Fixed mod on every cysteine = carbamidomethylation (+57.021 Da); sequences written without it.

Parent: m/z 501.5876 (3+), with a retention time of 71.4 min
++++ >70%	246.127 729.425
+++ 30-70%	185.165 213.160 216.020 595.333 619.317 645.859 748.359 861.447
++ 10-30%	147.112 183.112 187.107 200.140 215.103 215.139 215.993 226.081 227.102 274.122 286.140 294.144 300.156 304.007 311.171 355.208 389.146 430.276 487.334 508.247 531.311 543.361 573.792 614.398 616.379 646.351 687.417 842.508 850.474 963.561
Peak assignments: y1 = 147.11; y3 = 355.21; y5 = 619.32; y6 = 748.36; y7 = 861.45; y10++ = 573.79; y2-H2O = 200.14; b2-H2O = 226.08
Candidate: ENIADVLETYHAK 0.99
Chemical formula: C66H103N17O23
Theoretical neutral mass: 1501.7413 Da
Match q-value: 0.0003
Order not fixed by the main ion series: E1-I3, A4-V6, T9-Y10, H11-A12
Likely also present: CLDALAALR, 2+, precursor 501.77. Ions: b2 = 274.12; b3 = 389.15; y4 = 430.28; y5 = 543.36; y6 = 614.40; y7 = 729.43; y8 = 842.51

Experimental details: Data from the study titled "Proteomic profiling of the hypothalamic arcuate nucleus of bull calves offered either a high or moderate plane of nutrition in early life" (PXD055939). This one is from Bos taurus. The sample: material: hypothalamic arcuate nucleus. The peptides result from digestion with trypsin. The fragmentation method was HCD, and the measurements were made on Q Exactive HF.